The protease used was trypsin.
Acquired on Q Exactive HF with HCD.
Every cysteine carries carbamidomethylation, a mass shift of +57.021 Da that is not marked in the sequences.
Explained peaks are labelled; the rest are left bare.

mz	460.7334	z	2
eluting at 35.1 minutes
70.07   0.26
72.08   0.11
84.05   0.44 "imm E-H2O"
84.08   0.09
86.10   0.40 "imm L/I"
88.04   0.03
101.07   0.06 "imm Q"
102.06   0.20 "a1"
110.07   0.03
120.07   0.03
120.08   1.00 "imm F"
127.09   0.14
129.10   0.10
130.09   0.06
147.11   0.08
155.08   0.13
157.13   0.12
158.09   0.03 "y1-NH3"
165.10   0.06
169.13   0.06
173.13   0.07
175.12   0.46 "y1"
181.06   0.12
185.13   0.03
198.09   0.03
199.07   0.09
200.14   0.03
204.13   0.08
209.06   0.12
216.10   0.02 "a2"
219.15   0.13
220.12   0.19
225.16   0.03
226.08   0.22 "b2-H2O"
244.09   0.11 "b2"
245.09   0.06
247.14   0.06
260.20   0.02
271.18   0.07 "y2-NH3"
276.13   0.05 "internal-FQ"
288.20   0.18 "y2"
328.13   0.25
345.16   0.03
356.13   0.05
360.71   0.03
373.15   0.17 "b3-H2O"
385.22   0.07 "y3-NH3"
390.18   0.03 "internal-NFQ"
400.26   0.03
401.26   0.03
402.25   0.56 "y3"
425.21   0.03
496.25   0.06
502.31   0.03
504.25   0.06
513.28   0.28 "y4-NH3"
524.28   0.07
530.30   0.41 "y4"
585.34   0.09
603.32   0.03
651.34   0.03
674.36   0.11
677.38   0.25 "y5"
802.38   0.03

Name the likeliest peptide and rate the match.
ENFQNIR, 99%